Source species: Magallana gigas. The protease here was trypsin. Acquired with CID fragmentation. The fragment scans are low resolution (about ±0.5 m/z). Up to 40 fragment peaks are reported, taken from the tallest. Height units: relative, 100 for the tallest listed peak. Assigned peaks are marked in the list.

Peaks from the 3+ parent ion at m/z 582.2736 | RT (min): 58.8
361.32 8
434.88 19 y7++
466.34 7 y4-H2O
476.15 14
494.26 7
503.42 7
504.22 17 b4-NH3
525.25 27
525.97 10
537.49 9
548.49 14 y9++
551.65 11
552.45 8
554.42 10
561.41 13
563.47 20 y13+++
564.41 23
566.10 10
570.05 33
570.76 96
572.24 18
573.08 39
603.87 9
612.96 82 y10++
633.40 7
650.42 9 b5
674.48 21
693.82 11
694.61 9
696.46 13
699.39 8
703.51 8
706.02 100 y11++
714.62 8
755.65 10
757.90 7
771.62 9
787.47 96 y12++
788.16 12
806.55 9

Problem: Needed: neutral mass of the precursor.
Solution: 1743.799 Da, i.e. (m/z − 1.00728) × 3.

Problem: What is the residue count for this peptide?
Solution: Peptide length = 14 residues.

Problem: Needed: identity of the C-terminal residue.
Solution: That is lysine (K).

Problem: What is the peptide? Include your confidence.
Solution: GNYWENLPTWHEAK
Confidence in the match: 0.99